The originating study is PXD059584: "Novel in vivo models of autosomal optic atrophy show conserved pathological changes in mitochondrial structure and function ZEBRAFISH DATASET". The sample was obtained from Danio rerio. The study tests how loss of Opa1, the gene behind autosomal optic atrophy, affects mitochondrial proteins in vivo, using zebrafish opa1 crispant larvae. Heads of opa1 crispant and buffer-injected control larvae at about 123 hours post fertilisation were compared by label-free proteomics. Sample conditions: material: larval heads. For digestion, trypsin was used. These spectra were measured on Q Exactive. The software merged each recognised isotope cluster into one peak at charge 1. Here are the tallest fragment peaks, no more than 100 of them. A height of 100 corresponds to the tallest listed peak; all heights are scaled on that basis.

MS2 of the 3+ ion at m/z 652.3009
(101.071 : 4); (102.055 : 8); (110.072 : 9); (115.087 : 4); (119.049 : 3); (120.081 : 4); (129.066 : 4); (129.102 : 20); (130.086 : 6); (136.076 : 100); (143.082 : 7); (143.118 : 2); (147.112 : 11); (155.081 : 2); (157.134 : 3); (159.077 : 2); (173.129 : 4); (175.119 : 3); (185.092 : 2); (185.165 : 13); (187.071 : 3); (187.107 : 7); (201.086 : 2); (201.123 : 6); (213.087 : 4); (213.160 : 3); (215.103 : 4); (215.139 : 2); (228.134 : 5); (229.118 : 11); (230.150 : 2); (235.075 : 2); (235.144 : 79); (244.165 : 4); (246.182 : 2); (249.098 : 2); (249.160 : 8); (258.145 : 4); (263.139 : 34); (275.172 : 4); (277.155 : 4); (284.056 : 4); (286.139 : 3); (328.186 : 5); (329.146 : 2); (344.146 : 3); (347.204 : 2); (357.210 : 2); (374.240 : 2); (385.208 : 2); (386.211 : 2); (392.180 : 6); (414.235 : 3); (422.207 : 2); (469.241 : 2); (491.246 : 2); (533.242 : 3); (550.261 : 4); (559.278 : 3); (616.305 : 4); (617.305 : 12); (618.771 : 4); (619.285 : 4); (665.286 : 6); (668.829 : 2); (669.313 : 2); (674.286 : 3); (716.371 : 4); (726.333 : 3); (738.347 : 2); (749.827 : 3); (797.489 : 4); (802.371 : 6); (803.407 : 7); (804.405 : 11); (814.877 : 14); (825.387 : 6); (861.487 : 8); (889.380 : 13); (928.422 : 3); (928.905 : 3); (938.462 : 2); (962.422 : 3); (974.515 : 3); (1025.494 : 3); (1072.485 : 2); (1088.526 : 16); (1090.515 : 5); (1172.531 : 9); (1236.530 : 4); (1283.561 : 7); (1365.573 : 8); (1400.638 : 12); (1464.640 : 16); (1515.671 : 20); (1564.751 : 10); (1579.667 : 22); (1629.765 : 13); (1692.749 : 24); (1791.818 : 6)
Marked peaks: 101.071: Q immonium, 102.055: E immonium, 110.072: H immonium, 129.102: y1-H2O, 130.086: y1-NH3, 136.076: Y immonium, 147.112: y1, 173.129: internal SL-CO, 187.107: internal DV-CO, 201.123: internal SL, 215.103: internal DV, 229.118: internal LD, 235.075: internal M[Oxidation]S, 235.144: a2, 249.160: internal YL-CO, 258.145: y2-NH3, 263.139: b2, 275.172: y2, 277.155: internal YL, 328.186: internal LDV, 344.146: internal DVE, 392.180: internal YLD, 422.207: y3, 491.246: b4, 533.242: y4-NH3, 550.261: y4, 618.771: y10++, 665.286: y5, 674.286: y11-H2O++, 738.347: y6-CH4SO, 825.387: y7-CH4SO, 889.380: y7, 928.422: y15++, 938.462: y8-CH4SO, 1025.494: y9-CH4SO, 1072.485: y9-NH3, 1172.531: y10-CH4SO, 1236.530: y10, 1365.573: y11, 1400.638: y12-CH4SO, 1464.640: y12, 1515.671: b13-H2O, 1579.667: y13, 1692.749: y14, 1791.818: y15-CH4SO
Peptide: VYLDVEM[Oxidation]SLSHDQM[Oxidation]QK
Probability: 0.99
Other contenders: none in contention
Formula: C82H131N21O30S2
Monoisotopic mass: 1953.8812 Da
Cleavages seen: 12 of 15
Source protein: Reticulon (rtn1b, F1R540)
Position in protein: 650-665
Protein's organism: Danio rerio
Precursor neutral mass: 1953.881 Da
Residues the ladder does not order: M7-L9, S10-H11